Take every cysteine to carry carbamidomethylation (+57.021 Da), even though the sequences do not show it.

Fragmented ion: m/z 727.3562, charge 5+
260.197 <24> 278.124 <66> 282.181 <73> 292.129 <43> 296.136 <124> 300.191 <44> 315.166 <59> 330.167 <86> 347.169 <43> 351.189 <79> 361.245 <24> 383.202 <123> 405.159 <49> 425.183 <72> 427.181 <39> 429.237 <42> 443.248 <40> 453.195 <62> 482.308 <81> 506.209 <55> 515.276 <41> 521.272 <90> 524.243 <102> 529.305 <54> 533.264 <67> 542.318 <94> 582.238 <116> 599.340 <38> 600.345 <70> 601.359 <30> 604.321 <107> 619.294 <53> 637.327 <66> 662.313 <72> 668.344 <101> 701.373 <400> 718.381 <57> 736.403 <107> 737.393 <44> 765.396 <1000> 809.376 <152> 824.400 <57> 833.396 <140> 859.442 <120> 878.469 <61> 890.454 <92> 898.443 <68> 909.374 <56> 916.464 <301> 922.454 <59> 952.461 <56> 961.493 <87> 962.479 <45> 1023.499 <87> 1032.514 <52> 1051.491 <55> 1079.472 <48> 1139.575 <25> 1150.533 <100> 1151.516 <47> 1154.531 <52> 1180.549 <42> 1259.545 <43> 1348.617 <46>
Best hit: GHTEVIVPHLTESYNSHRDPPEEEIPFCTLK with an M+1 precursor, high; alternatively GHTEVIVPHLTESYN[+0.9840]SHRDPPEEEIPFCTLK, very low
Deamidation and a 13C precursor both add about 1 Da.
Chemical formula: C160H243N43O52S
Explained intensity: 43%
Protein's organism: Homo sapiens
Neutral mass: 3631.745 Da (M+1 peak)
Peaks accounted for (top candidate): y2 +LK 260.197, y3 +T 361.245, y4 +C 521.272, y5 +F 668.344, y6 +P 765.396, y6 2+ 383.202, y7 +I 878.469, b3 +GHT 296.136, b4 +E 425.183, b5 +V 524.243, b6 +I 637.327, b7 +V 736.403, y19-NH3 2+ 1151.516, b3-H2O 278.124, b7-H2O 718.381, internal TEV 330.167, internal PFC 405.159, internal TEVI 443.248, internal PPEE 453.195, internal PFCT 506.209, internal PPEEE 582.238, internal PFCTL 619.294
Apparently also in the isolation window: FGQAATM[+15.9949]EGIGAIGGTPPAFNR/3 at m/z 727.03, with y5 604.321, y6 701.373, y8 859.442, b9 909.374, y9 916.464

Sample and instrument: Sample source (organism): Homo sapiens. Experimental condition: material: cell line; strain: OVSAHO. The proteins had been digested by trypsin. Fragmented by HCD.